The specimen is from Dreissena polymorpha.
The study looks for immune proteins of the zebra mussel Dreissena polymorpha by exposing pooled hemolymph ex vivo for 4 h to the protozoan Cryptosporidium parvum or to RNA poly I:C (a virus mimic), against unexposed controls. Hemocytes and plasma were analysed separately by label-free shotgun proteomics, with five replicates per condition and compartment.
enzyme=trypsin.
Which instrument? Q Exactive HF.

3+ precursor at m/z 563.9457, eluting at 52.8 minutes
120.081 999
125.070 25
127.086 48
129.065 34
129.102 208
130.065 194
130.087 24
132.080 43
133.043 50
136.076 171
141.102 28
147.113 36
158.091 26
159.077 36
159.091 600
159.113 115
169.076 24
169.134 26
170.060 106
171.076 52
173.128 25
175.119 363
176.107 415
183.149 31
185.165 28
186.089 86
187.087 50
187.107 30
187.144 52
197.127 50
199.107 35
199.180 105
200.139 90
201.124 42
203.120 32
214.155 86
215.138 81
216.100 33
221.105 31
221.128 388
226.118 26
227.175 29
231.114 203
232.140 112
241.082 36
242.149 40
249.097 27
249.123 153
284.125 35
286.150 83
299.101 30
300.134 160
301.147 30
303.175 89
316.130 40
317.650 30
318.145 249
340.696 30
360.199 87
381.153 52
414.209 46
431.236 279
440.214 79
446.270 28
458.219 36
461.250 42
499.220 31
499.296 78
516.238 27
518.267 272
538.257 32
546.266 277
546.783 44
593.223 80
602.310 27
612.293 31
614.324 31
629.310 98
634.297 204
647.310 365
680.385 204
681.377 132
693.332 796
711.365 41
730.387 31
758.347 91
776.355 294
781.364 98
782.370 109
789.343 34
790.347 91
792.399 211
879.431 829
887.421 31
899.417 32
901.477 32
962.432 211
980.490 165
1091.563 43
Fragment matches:
| m/z | ion |
|---|---|
| 175.119 | y1 +R |
| 303.175 | y2 +Q |
| 360.199 | y3 +G |
| 461.250 | y4 +T |
| 518.267 | y5 +G |
| 647.310 | y6 +E |
| 776.355 | y7 +E |
| 962.432 | y8 +W |
| 301.147 | b2 +K(+43.01)E |
| 516.238 | b5 +GSA |
| 758.347 | b14^2 |
| 158.091 | y1-NH3 |
| 286.150 | y2-NH3 |
| 629.310 | y6-H2O |
| 284.125 | b2-NH3 |
| 171.076 | b3-NH3^2 |
| 499.220 | b5-NH3 |
| 612.293 | b6-NH3 |
| 711.365 | b7-NH3 |
| 159.091 | W immonium |
Interpretation: K(+43.01)EGSAIVWEEGTGQR
Est. probability: 0.70
Also possible: (+43.01)-KEGSAIVWEEGTGQR - 0.15
Same sequence; the site is what is uncertain.